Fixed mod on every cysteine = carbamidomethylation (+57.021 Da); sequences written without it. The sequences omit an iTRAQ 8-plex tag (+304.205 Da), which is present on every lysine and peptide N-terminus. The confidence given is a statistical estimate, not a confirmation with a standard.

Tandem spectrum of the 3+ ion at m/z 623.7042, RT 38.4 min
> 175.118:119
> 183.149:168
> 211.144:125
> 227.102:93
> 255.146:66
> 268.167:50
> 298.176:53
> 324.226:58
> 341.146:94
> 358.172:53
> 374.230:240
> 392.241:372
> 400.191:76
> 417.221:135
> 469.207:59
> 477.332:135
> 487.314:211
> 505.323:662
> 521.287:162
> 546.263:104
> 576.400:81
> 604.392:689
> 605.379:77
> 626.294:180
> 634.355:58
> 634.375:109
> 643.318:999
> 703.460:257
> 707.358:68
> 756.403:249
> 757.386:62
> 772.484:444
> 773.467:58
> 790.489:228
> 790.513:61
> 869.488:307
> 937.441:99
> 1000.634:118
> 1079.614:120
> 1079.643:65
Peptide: SIVVSPILIPENQR (0.99)
Calculated monoisotopic mass: 1868.1038 Da | Species: Felis catus | Observed mass: 1868.091 Da
Fragment annotation:
175.118: y1
417.221: y3
546.263: y4
643.318: y5
756.403: y6
869.488: y7
1079.614: y9
392.241: b1
505.323: b2
604.392: b3
703.460: b4
790.489: b5
1000.634: b7
400.191: y3-NH3
626.294: y5-NH3
487.314: b2-H2O
772.484: b5-H2O
477.332: a2
576.400: a3
183.149: int PI-CO
211.144: int PI
227.102: int PE
298.176: int SPI
324.226: int PIL
341.146: int PEN

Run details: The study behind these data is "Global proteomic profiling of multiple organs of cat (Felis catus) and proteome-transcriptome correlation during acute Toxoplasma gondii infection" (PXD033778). The biological material was derived from Felis catus. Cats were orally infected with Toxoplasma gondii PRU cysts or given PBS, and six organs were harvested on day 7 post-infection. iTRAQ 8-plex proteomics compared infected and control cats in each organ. Recorded for this sample: time: 7 days post-infection. Peptides were generated by digestion with trypsin. Note that the instrument was TripleTOF 5600.